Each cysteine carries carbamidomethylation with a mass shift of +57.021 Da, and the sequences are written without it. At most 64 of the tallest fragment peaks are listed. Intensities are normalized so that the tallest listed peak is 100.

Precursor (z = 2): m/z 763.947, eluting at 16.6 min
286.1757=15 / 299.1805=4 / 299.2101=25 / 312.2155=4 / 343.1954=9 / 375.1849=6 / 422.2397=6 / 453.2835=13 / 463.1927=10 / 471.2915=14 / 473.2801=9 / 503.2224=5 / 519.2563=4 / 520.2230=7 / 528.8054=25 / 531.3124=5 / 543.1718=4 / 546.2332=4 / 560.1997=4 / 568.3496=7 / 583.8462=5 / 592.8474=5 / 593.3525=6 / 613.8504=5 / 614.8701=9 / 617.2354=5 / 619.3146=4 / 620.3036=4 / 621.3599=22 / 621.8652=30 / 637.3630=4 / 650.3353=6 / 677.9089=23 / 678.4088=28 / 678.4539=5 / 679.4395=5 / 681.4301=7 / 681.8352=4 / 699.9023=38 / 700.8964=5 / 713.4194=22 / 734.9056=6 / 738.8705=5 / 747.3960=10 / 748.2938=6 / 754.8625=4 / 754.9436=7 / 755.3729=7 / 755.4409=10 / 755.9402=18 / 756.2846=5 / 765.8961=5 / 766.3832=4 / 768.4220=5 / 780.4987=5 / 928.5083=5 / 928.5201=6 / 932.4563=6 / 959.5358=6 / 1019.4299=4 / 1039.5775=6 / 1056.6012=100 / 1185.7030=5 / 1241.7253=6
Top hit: TAIGKPLVSEEVRK [favoured]; alternatively TALGKPLVSEEVRK [outside chance]
Leucine and isoleucine cannot be told apart here.
Neutral mass: 1525.879 Da
Interpreted peaks (top candidate): y9 1056.6012; y11^2+ iso1 621.8652; y12^2+ iso1 678.4088; y9^2+ 528.8054; y12^2+ 677.9089; y13^2+ 713.4194; y11^2+ 621.3599; parent-NH3^2+ iso1 755.9402; b3 286.1757; b5 471.2915; b5-H2O 453.2835; parent-NH3^2+ 755.4409; y6 747.3960; b4 343.1954; b7 681.4301; b6 568.3496; parent-H2O^2+ 754.9436; y10^2+ iso1 593.3525; y9-NH3 1039.5775; y11 1241.7253; y8 959.5358; y10^2+ 592.8474; b8 780.4987; y10-H2O^2+ 583.8462

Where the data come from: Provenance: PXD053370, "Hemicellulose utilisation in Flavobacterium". Species: Flavobacterium sp. F52. Conditions of this sample: strain: DSM2064 (UW101); material: whole cells; medium: minimal A medium with xyloglucan. The sample was digested using trypsin. Tandem mass spectra were obtained on Orbitrap Fusion.